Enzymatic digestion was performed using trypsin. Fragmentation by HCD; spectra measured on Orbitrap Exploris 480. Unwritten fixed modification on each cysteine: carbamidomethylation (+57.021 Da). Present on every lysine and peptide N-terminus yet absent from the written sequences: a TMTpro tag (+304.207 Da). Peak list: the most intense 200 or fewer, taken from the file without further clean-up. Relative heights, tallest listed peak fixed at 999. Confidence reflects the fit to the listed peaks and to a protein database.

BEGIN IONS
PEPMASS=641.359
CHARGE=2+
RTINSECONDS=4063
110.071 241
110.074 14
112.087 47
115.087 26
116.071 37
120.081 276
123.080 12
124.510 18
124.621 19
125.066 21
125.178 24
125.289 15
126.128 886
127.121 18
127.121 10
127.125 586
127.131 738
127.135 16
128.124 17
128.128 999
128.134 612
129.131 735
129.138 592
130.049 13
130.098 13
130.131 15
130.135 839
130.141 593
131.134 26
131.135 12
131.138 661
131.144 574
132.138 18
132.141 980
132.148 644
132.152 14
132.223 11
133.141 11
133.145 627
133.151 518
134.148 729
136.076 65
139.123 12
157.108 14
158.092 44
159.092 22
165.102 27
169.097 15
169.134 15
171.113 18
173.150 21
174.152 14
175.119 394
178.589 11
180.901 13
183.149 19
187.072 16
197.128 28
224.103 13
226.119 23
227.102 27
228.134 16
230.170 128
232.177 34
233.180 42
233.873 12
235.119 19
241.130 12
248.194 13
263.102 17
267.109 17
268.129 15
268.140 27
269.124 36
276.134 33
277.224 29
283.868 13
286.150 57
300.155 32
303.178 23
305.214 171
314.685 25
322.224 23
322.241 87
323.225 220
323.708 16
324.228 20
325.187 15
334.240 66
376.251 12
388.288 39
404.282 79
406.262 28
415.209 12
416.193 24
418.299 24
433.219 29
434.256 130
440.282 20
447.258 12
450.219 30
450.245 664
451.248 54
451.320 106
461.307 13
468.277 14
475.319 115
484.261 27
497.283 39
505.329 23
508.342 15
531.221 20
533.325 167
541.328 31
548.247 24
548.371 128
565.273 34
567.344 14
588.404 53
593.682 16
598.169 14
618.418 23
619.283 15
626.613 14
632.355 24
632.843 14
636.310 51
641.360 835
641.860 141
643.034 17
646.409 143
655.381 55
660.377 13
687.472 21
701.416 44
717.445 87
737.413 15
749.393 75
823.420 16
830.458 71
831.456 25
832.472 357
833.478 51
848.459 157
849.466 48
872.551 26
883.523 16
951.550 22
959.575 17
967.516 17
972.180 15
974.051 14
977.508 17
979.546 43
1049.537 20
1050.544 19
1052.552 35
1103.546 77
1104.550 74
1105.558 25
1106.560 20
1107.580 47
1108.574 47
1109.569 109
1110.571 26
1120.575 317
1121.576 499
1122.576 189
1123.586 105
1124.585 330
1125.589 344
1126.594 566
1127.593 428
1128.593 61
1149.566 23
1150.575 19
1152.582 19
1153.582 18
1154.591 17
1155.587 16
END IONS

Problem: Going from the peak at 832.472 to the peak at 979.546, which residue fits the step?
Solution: The step is 147.074; phenylalanine (F) has residue mass 147.068 and matches it.

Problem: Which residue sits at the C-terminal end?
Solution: Arginine, written R.

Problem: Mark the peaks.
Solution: 175.12 -> y1 | 303.18 -> y2 | 450.25 -> y3 | 565.27 -> y4 | 636.31 -> y5 | 749.39 -> y6 | 848.46 -> y7 | 434.26 -> b1 | 533.33 -> b2 | 646.41 -> b3 | 717.45 -> b4 | 832.47 -> b5 | 979.55 -> b6 | 157.11 -> y1-H2O | 158.09 -> y1-NH3 | 286.15 -> y2-NH3 | 433.22 -> y3-NH3 | 548.25 -> y4-NH3 | 619.28 -> y5-NH3 | 830.46 -> y7-H2O | 406.26 -> a1 | 505.33 -> a2 | 618.42 -> a3 | 951.55 -> a6 | 632.36 -> precursor-H2O++ | 632.84 -> precursor-NH3++ | 641.36 -> precursor++ | 300.16 -> LAD internal | 112.09 -> immonium R-NH3 | 120.08 -> immonium F | 305.21 -> tag ion | 126.13 -> reporter ion | 127.12 -> reporter ion | 127.12 -> reporter ion | 127.13 -> reporter ion | 127.13 -> reporter ion | 127.14 -> reporter ion | 128.12 -> reporter ion | 128.13 -> reporter ion | 128.13 -> reporter ion | 129.13 -> reporter ion | 129.14 -> reporter ion | 130.13 -> reporter ion | 130.14 -> reporter ion | 130.14 -> reporter ion | 131.13 -> reporter ion | 131.14 -> reporter ion | 131.14 -> reporter ion | 131.14 -> reporter ion | 132.14 -> reporter ion | 132.14 -> reporter ion | 132.15 -> reporter ion | 132.15 -> reporter ion | 133.14 -> reporter ion | 133.15 -> reporter ion | 133.15 -> reporter ion | 134.15 -> reporter ion | 451.25 -> y3 isotope | 641.86 -> precursor++ isotope | 831.46 -> y7-H2O isotope | 833.48 -> b5 isotope | 849.47 -> y7 isotope

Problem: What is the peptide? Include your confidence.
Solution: EVLADFQR
Est. probability: 99%

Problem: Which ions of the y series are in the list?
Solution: y1, y2, y3, y4, y5, y6 and y7.